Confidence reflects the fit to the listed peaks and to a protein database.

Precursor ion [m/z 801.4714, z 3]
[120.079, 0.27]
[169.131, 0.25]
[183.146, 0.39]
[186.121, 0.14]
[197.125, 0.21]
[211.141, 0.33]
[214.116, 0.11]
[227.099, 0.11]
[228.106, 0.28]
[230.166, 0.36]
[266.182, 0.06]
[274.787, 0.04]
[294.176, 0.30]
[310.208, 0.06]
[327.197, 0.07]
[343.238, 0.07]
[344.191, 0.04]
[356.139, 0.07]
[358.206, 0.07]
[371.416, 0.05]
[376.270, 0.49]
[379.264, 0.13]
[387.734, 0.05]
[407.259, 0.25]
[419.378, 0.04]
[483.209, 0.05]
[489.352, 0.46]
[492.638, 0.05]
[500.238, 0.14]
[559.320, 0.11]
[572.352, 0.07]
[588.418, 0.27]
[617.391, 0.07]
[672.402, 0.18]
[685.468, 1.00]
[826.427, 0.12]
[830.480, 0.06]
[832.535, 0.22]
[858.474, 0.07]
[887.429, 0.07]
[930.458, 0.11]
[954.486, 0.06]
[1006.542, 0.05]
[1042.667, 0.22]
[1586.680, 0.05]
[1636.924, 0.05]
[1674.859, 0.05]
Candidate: NVLSGQNLQPPVIPLFPVIK[TMT6plex]
Confidence: 0.99
Mods: a TMT 6/10/11-plex tag on K20; Chemical formula: C111[13C]4H189N26[15N]O28; Precursor mass error: -15.6 ppm; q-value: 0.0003; From protein: Rap guanine nucleotide exchange factor 2 (Rapgef2, Q8CHG7); Organism: Mus musculus; Neutral mass: 2401.392 Da; Order not fixed by the main ion series: N1-V2, S4-L8, P10-I13, P14-L15
Peak identities:
120.079,imm. F
169.131,internal PV-CO
183.146,internal IP-CO
186.121,a2
197.125,internal PV
211.141,internal IP
214.116,b2
230.166,intact tag
294.176,internal PPV
310.208,internal PVI
327.197,b3
343.238,y4²⁺
344.191,internal FPV
358.206,internal PLF
376.270,y1
407.259,internal PPVI
489.352,y2
588.418,y3
617.391,internal PPVIPL
685.468,y4
826.427,b8
832.535,y5
954.486,b9
1042.667,y7

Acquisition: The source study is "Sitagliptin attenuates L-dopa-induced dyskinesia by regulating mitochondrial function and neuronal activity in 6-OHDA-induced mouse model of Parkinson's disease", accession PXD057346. Biological source: Mus musculus. Protease used: trypsin. Instrument and fragmentation method: Orbitrap Exploris 240, HCD.